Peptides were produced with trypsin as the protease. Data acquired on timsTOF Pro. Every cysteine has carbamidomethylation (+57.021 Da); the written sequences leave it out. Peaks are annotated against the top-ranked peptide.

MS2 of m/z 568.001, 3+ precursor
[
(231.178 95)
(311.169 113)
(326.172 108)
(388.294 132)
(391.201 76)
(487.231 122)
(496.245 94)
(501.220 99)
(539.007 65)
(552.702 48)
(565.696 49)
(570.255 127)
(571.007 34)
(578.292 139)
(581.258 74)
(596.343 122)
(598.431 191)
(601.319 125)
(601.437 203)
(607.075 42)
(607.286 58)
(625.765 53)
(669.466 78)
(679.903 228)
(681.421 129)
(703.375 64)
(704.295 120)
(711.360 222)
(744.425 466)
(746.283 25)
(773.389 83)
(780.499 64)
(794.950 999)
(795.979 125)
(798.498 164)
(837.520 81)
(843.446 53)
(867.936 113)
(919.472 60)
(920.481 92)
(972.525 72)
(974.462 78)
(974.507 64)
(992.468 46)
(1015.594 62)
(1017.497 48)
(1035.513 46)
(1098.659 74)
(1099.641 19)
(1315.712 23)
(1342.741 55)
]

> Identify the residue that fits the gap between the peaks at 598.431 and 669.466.
The two peaks differ by 71.035; this matches alanine (A), residue mass 71.037.

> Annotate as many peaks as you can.
326.172 (b3-H2O) | 388.294 (y3) | 598.431 (y5) | 601.319 (b11++) | 669.466 (y6) | 679.903 (y12++) | 744.425 (y13++) | 780.499 (y7-H2O) | 794.950 (y14++) | 798.498 (y7) | 1098.659 (y10)

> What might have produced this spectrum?
- ITEFLDGKEAPIIKK (confidence 99%)

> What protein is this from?
acyl-CoA oxidase (BKM63_15285, A0A1J7BR74), residues 144 to 158 (not unique: other genes encoding it, 1).

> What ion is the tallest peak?
Identity of m/z 794.950: y14++ - the last 14 residues (TEFLDGKEAPIIKK), charge 2+.

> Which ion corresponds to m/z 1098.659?
m/z 1098.659, ion y10, the last 10 residues (DGKEAPIIKK), charge 1+.